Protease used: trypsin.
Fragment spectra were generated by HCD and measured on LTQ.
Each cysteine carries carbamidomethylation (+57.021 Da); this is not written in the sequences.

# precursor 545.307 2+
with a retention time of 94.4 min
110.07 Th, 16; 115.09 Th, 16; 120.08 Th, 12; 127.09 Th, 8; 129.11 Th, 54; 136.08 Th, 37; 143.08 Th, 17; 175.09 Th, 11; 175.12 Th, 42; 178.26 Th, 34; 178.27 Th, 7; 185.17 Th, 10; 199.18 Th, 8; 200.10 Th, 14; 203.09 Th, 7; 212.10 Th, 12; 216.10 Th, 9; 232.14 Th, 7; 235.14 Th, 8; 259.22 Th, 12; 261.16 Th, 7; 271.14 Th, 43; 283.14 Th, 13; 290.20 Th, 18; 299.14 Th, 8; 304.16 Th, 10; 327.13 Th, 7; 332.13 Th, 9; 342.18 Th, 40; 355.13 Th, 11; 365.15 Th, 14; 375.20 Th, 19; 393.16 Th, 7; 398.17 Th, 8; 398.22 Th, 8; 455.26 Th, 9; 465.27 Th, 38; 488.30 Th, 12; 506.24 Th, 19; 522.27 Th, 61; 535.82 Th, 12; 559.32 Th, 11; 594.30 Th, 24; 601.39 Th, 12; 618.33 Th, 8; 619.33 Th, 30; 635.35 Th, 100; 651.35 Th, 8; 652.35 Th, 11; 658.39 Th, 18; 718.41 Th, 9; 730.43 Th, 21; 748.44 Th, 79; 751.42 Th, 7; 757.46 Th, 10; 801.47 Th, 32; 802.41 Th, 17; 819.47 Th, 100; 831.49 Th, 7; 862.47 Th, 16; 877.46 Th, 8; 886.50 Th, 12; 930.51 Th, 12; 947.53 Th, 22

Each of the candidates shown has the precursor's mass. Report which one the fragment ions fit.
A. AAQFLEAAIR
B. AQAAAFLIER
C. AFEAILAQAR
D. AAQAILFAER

Select D (AAQAILFAER).

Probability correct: 99%
Fragment ions:
a2	115.09
Imm-F	120.08
b2	143.08
y1	175.12
internal AQ	200.10
internal LF	261.16
b3	271.14
y2	304.16
b4	342.18
y3	375.20
b5	455.26
y8-H2O²⁺	465.27
y4	522.27
y5-NH3	618.33
y5	635.35
y6-H2O	730.43
y6	748.44
y7-H2O	801.47
y7	819.47
y8-NH3	930.51
y8	947.53